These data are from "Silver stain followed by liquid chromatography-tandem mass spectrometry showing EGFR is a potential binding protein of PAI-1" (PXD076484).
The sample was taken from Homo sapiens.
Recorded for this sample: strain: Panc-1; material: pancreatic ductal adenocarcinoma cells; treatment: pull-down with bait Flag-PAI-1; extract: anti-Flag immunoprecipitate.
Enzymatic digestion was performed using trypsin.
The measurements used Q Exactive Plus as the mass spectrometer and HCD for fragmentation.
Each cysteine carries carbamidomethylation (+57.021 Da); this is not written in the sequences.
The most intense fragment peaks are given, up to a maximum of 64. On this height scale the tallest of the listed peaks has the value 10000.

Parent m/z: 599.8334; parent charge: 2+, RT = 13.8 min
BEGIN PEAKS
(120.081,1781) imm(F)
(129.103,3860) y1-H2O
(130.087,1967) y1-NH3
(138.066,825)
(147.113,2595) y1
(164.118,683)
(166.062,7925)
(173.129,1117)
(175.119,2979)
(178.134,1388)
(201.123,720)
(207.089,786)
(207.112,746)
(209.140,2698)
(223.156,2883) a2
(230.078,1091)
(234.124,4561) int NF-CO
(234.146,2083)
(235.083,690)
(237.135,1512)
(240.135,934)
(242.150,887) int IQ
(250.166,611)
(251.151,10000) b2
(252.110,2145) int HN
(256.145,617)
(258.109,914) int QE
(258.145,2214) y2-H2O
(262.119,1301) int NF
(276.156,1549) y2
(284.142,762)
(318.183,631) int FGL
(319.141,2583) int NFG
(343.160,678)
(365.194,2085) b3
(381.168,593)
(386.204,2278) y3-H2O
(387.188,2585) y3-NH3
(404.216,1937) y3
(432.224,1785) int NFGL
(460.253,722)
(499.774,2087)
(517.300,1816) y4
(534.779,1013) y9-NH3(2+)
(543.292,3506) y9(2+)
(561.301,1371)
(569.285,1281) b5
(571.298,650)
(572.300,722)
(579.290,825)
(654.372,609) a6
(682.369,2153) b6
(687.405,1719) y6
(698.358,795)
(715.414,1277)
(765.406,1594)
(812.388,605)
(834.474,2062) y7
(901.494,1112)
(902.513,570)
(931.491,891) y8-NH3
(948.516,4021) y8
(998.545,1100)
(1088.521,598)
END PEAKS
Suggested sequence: IHNFGLIQEK
P(correct): 99%
PTMs: none
Formula: C55H87N15O15
Monoisotopic mass: 1197.6506 Da
Precursor error: +1.4 ppm
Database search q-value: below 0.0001
Neutral mass: 1197.652 Da
Residues the ladder does not order: none